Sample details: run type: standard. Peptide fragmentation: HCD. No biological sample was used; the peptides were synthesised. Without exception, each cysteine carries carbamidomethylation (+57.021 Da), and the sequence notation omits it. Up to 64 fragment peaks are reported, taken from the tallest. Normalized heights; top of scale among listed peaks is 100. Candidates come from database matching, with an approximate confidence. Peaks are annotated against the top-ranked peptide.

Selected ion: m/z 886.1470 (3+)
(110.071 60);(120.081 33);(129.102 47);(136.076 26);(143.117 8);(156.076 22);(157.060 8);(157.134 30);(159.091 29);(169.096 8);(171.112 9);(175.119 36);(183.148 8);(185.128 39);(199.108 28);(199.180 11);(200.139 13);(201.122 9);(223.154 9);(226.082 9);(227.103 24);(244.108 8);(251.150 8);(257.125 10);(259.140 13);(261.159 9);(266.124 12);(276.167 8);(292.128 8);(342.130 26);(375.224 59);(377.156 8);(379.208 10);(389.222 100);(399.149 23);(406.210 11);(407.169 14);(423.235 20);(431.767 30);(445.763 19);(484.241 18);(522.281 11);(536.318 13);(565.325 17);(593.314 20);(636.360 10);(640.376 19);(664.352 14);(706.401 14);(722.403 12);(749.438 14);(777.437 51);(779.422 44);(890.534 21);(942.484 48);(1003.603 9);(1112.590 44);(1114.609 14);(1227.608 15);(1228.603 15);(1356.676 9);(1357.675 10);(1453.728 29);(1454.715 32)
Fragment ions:
m/z 175.119: y1
m/z 276.167: y2
m/z 423.235: y3
m/z 536.318: y4
m/z 722.403: y5
m/z 779.422: y6
m/z 942.484: y7
m/z 1112.590: y9
m/z 1227.608: y10
m/z 1356.676: y11
m/z 1453.728: y12
m/z 185.128: b2
m/z 640.376: b7
m/z 777.437: b8
m/z 389.222: b8(2+)
m/z 445.763: b9(2+)
m/z 1003.603: b10
m/z 259.140: y2-NH3
m/z 406.210: y3-NH3
m/z 706.401: b14-H2O(2+)
m/z 157.134: a2
m/z 749.438: a8
m/z 143.117: int GI-CO
m/z 171.112: int GI
m/z 199.108: int TP
m/z 200.139: int AK
m/z 201.122: int VT
m/z 223.154: int HI-CO
m/z 227.103: int PE
m/z 244.108: int GW
m/z 251.150: int HI
m/z 257.125: int QGA
m/z 261.159: int IF
m/z 266.124: int GAH
m/z 342.130: int PED
m/z 379.208: int GAHI
m/z 399.149: int PEDG
m/z 407.169: int YGW
m/z 110.071: Imm-H
m/z 120.081: Imm-F
m/z 136.076: Imm-Y
m/z 159.091: Imm-W
m/z 1228.603: y10 M+1
m/z 1357.675: y11 M+1
Peptide: LAAKQGAHIIVTPEDGIYGWIFTR, very strong, 99%
Modifications: none | Elemental formula: C124H190N32O33 | Monoisotopic mass: 2655.4173 Da | Share of listed intensity explained: 72% | Measured neutral mass: 2655.419 Da